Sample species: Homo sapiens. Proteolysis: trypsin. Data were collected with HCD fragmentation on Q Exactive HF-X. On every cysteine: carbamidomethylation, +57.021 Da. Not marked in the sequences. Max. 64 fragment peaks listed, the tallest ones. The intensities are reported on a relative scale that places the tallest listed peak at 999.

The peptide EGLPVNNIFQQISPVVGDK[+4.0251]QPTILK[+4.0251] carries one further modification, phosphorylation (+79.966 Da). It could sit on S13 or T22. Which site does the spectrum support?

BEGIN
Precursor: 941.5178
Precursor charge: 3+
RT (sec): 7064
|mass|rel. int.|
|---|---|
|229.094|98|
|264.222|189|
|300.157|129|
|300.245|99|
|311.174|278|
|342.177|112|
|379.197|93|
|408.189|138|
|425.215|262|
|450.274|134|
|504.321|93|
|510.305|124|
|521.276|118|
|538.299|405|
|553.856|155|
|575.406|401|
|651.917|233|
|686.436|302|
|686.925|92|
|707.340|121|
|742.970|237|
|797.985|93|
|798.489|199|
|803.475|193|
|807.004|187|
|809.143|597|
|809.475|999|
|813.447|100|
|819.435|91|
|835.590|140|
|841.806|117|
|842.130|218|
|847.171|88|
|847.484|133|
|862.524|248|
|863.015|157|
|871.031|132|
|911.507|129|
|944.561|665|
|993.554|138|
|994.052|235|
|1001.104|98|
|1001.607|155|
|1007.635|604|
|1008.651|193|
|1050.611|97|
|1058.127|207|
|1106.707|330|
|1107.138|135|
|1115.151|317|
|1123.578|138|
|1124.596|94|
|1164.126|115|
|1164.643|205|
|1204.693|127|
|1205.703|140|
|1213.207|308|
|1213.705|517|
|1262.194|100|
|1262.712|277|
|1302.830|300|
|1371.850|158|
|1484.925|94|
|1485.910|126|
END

The site turns out to be S13: EGLPVNNIFQQIS[+79.9663]PVVGDK[+4.0251]QPTILK[+4.0251]. y5 at 575.406, y9 at 1007.635 and y10 at 1106.707 can be matched with the modification on S13, but not with it on T22.

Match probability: 99%
Fragment matches:
- NN internal, 229.094
- y2, 264.222
- b3, 300.157
- PVN internal, 311.174
- NNI internal, 342.177
- b4-H2O, 379.197
- PVNN internal, 425.215
- y9 2+, 504.321
- PVNNI internal, 538.299
- y10 2+, 553.856
- y5, 575.406
- y12 2+, 651.917
- y6-NH3, 686.436
- b7-NH3, 707.340
- y14-H3PO4 2+, 742.970
- y15-H3PO4 2+, 807.004
- b8-H2O, 819.435
- y7, 835.590
- y22 3+, 841.806
- y15-NH3 2+, 847.484
- y16-H3PO4 2+, 871.031
- y16-NH3 2+, 911.507
- y17-H3PO4 2+, 944.561
- y17 2+, 993.554
- y17 2+ 13C, 994.052
- y18-H3PO4 2+, 1001.104
- y18-H3PO4 2+ 13C, 1001.607
- y9, 1007.635
- y19-H3PO4 2+, 1058.127
- y10, 1106.707
- y20-H3PO4 2+, 1115.151
- y20 2+, 1164.126
- y22-H3PO4 2+, 1213.207
- y22-H3PO4 2+ 13C, 1213.705
- y22 2+, 1262.194
- y12, 1302.830
- y13-H3PO4, 1371.850
- y14-H3PO4, 1484.925